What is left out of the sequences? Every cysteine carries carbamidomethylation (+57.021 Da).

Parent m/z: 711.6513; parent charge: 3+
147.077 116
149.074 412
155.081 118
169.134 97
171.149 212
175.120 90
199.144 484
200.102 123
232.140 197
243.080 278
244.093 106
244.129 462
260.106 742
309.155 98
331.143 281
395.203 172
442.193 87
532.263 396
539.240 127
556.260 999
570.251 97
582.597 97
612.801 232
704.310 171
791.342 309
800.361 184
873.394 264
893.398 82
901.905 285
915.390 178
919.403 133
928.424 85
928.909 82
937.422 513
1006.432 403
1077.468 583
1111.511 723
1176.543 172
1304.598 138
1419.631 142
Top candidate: MQAGPTQDQVASQSGDHYGR (99%)
Modified residues: none; Chemical formula: C86H133N29O33S; Theoretical neutral mass: 2131.9341 Da; Mass error: -1.0 ppm; Explained intensity: 59%; Bond coverage: 15 of 19; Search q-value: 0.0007; From protein: Myophilin-like protein (NEMVEDRAFT_v1g203298, A7RWR1); Taxon: Nematostella vectensis; Observed mass: 2131.932 Da; Peptide ends: one end was not made by the enzyme
Ions assigned:
147.077 116 n/a
149.074 412 n/a
155.081 118 internal-GP
169.134 97 n/a
171.149 212 n/a
175.120 90 y1
199.144 484 n/a
200.102 123 internal-QA
232.140 197 y2
243.080 278 b2-NH3
244.093 106 internal-QD
244.129 462 n/a
260.106 742 b2
309.155 98 n/a
331.143 281 b3
395.203 172 y3
442.193 87 internal-PTQD
532.263 396 y4
539.240 127 y10^2
556.260 999 n/a
570.251 97 internal-PTQDQ
582.597 97 n/a
612.801 232 n/a
704.310 171 y6
791.342 309 y7
800.361 184 n/a
873.394 264 y16^2
893.398 82 y17-NH3^2
901.905 285 y17^2
915.390 178 n/a
919.403 133 y8
928.424 85 y18-H2O^2
928.909 82 y18-NH3^2
937.422 513 y18^2
1006.432 403 y9
1077.468 583 y10
1111.511 723 n/a
1176.543 172 y11
1304.598 138 y12
1419.631 142 y13

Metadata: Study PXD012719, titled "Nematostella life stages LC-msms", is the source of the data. In terms of species, the sample is from Nematostella vectensis. Digest: trypsin. Setup: Q Exactive, HCD.